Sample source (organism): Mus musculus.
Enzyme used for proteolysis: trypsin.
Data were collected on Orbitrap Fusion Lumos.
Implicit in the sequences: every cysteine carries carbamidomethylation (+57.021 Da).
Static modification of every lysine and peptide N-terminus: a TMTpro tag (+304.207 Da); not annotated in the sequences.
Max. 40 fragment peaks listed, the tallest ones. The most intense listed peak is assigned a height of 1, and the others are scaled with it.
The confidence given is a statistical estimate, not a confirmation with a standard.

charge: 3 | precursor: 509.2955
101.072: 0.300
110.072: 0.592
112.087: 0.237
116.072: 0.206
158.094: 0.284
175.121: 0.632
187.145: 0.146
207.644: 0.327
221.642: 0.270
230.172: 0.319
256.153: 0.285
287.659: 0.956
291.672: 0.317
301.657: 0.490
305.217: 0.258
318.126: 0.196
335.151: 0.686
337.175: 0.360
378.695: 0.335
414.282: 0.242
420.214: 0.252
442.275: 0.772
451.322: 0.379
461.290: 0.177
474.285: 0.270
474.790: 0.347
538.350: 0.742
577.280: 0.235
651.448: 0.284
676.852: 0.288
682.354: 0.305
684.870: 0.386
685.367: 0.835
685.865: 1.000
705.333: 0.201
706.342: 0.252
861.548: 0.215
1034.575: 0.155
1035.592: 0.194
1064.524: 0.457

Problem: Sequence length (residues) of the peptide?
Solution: Residues: 8.

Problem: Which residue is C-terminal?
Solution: Lysine, i.e. K.

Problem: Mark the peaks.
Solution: y_1 451.322, y_2 538.350, y_3 651.448, b_1 442.275, b_1 2+ 221.642, b_2 2+ 301.657, b_3 2+ 337.175, b_4-H2O 2+ 378.695, a_1 414.282, Imm-H 110.072, intact tag 305.217

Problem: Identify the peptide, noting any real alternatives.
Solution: HCATTISK
Certainty: confident, 99%

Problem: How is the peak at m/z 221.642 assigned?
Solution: The signal at m/z 221.642 is annotated b_1 2+: the first residue (H), charge 2+.